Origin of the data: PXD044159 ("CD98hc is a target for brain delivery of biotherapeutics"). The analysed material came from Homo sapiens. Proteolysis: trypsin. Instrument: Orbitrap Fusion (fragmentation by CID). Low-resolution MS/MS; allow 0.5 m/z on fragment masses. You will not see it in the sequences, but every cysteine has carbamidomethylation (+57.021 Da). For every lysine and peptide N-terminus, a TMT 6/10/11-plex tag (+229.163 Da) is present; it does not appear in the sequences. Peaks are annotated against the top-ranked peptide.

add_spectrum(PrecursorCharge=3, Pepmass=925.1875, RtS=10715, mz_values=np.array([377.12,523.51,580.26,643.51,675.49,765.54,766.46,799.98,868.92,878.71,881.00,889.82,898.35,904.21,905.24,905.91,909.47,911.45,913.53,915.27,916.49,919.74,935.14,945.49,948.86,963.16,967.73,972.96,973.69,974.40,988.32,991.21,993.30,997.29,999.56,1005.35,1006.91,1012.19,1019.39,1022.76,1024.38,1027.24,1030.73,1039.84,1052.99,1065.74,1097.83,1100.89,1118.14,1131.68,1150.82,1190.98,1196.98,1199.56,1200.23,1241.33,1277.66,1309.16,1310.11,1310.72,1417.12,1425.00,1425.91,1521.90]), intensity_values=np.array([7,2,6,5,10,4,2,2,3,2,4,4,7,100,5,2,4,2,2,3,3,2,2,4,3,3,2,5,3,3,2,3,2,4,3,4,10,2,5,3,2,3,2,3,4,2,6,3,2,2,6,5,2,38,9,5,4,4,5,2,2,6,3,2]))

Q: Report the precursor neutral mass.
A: It is 2772.541 Da, since (m/z − 1.00728) × 3 gives that value.

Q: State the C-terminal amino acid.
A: Lysine (K)

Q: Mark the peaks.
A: 523.51 y2 | 675.49 b10^2 | 765.54 y5 | 766.46 y5+i | 898.35 y15^2 | 904.21 b15-18^2 | 997.29 y17^2 | 1005.35 b17^2 | 1006.91 y8 | 1097.83 b19^2 | 1150.82 y20^2 | 1199.56 y21^2 | 1425.00 y12 | 1425.91 y12+i

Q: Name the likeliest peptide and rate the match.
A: M[Oxidation]PPPLPTRVDFSLAGALNAGFK
Posterior probability: 0.99

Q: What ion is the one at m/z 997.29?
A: That's y17^2 at m/z 997.29, in other words the last 17 residues (PTRVDFSLAGALNAGFK), charge 2+.

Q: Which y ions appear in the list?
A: y2, y5, y8, y12, y15, y17, y20 and y21.

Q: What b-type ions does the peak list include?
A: b10, b17 and b19.

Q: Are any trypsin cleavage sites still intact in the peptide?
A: Yes, 1: after R8.